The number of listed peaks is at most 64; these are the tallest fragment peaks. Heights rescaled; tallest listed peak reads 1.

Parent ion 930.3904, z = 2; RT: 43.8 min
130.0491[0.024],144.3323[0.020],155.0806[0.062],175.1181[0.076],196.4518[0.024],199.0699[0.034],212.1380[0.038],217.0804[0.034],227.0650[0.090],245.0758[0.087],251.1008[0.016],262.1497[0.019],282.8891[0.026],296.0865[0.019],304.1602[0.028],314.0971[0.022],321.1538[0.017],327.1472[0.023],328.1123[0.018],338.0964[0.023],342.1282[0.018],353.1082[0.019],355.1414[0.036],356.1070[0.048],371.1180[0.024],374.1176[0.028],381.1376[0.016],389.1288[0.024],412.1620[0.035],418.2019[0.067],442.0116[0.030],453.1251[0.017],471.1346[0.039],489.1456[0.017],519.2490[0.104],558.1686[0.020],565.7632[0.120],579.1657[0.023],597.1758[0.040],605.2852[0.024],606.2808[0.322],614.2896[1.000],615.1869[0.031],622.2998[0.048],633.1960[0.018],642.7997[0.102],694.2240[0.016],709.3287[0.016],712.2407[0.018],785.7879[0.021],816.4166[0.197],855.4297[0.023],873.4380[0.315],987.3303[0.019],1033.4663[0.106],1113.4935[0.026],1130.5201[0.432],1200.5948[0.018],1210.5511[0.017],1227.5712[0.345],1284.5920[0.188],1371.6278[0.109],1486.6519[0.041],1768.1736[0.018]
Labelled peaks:
- y1, 175.1181
- y2, 304.1602
- y3, 418.2019
- y4, 519.2490
- y5, 606.2808
- y7, 816.4166
- y8, 873.4380
- y9, 1033.4663
- y10, 1130.5201
- y10++, 565.7632
- y11, 1227.5712
- y11++, 614.2896
- y12, 1284.5920
- y12++, 642.7997
- y13, 1371.6278
- y14, 1486.6519
- b2, 245.0758
- b3, 374.1176
- b4, 489.1456
- b6, 633.1960
- b9, 987.3303
- y8-H2O, 855.4297
- y10-NH3, 1113.4935
- y11-NH3, 1210.5511
- y11-H2O++, 605.2852
- b2-H2O, 227.0650
- b3-H2O, 356.1070
- b4-H2O, 471.1346
- b5-H2O, 558.1686
- b6-H2O, 615.1869
- b7-H2O, 712.2407
- a2, 217.0804
- internal GP, 155.0806
- internal PPC(+57.02), 355.1414
- internal EDSG, 389.1288
- internal GPPC(+57.02), 412.1620
- internal PPC(+57.02)GPI, 622.2998
Top hit: EDEDSGPPC(+57.02)GPISTNER, probability 0.99
Formula: C73H114N22O33S
Calculated mass: 1858.7639 Da
Precursor error: +1.2 ppm
Share of listed intensity explained: 88%
Observed mass: 1858.766 Da
Residues whose order the peaks leave open: E1-D2, P11-I12

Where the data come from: Material from Sparus aurata was analysed. Conditions of this sample: material: skin mucus; treatment: repeated net-handling. The protein sample was treated with trypsin for digestion. Instrument | Q Exactive.